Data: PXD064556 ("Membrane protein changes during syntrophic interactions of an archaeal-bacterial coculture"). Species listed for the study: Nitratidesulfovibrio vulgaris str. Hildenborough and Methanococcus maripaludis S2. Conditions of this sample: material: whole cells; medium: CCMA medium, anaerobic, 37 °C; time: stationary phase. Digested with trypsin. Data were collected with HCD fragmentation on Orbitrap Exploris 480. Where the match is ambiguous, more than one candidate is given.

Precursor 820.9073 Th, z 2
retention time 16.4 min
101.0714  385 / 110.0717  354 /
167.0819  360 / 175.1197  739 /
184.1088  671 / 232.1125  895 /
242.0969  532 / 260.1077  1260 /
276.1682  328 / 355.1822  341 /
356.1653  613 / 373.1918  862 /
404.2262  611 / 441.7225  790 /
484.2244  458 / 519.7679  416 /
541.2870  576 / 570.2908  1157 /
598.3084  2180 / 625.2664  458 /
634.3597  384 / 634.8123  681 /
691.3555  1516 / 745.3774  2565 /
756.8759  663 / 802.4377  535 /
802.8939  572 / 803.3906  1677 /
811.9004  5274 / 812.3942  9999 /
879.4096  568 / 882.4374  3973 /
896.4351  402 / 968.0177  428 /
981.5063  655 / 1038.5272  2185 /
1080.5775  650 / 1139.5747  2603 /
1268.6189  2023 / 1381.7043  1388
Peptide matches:
#1 QMLETGVHFGHQTR: secure
Modifications: none | Explained intensity: 89% | From protein: Small ribosomal subunit protein uS2 (rpsB, Q72DQ5) | Position in protein: 8-21 | Organism: Nitratidesulfovibrio vulgaris | Observed mass: 1639.800 Da | Order not shown by the fragments: none
Assignments: 101.0714 (a_1); 110.0717 (immonium H); 175.1197 (y_1); 232.1125 (a_2); 242.0969 (b_2-H2O); 260.1077 (b_2); 276.1682 (y_2); 355.1822 (b_3-H2O); 356.1653 (b_3-NH3); 373.1918 (b_3); 404.2262 (y_3); 441.7225 (y_7++); 484.2244 (b_4-H2O); 519.7679 (y_9++); 541.2870 (y_4); 570.2908 (y_10++); 598.3084 (y_5); 634.8123 (y_11++); 691.3555 (y_12++); 745.3774 (y_6); 756.8759 (y_13++); 811.9004 (precursor-H2O++); 812.3942 (precursor-NH3++); 879.4096 (b_8-NH3); 882.4374 (y_7); 896.4351 (b_8); 981.5063 (y_8); 1038.5272 (y_9); 1139.5747 (y_10); 1268.6189 (y_11); 1381.7043 (y_12)